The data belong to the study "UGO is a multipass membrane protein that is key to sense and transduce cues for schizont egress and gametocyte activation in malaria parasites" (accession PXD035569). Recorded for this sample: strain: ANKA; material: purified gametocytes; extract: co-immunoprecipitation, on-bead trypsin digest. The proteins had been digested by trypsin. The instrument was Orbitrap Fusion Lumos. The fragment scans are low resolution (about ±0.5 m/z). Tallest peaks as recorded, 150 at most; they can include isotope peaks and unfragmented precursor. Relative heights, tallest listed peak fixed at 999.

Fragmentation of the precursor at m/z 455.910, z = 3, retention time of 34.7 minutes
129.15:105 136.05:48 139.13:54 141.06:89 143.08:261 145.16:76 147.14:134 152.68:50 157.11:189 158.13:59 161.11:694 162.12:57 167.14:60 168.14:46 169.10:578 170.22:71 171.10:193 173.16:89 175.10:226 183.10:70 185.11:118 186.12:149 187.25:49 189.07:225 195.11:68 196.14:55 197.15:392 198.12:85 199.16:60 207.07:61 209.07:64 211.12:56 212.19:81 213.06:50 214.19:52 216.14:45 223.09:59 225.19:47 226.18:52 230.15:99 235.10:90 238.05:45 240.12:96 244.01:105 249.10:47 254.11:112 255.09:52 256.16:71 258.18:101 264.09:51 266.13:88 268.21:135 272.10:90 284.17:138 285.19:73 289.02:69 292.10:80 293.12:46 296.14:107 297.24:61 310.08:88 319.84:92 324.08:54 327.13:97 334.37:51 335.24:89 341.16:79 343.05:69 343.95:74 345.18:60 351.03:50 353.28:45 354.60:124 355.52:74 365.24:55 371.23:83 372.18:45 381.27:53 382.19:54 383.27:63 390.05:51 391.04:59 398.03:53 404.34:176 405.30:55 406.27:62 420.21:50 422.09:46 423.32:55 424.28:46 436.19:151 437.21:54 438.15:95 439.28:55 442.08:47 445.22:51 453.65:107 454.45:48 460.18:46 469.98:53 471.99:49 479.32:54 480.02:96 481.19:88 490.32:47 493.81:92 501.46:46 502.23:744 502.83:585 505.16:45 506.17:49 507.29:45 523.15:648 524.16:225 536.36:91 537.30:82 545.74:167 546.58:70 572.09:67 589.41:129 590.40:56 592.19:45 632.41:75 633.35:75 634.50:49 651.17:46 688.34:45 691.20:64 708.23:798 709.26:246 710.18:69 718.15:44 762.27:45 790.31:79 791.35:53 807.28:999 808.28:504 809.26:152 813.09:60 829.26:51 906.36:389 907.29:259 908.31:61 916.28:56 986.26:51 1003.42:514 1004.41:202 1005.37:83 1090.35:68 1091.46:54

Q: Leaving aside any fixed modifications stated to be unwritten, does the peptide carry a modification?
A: Yes, it is modified: carbamidomethylation on K8.

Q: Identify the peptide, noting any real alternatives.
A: TSSSPVVK(cam)SFNR - probable

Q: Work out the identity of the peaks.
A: y1 +R 175.10 | y2 +N 289.02 | y3 +F 436.19 | y4 +S 523.15 | y5 +K(cam) 708.23 | y5++ 354.60 | y6 +V 807.28 | y6++ 404.34 | y7 +V 906.36 | y7++ 453.65 | y8 +P 1003.42 | y8++ 502.23 | y9++ +S 545.74 | y10++ +S 589.41 | b2 +TS 189.07 | b5 +SSP 460.18 | y4-H2O 505.16 | b5-H2O 442.08 | a2 161.11 | y3 iso1 437.21 | y4 iso1 524.16 | y5 iso1 709.26 | y6 iso1 808.28 | y7 iso1 907.29 | y8 iso1 1004.41

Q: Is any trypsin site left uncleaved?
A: Missed cleavages: none.

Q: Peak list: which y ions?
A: y1, y2, y3, y4, y5, y6, y7, y8, y9 and y10.

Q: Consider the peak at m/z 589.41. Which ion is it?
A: The peak at m/z 589.41 belongs to y10++, i.e. the last 10 residues (SSPVVKSFNR), charge 2+.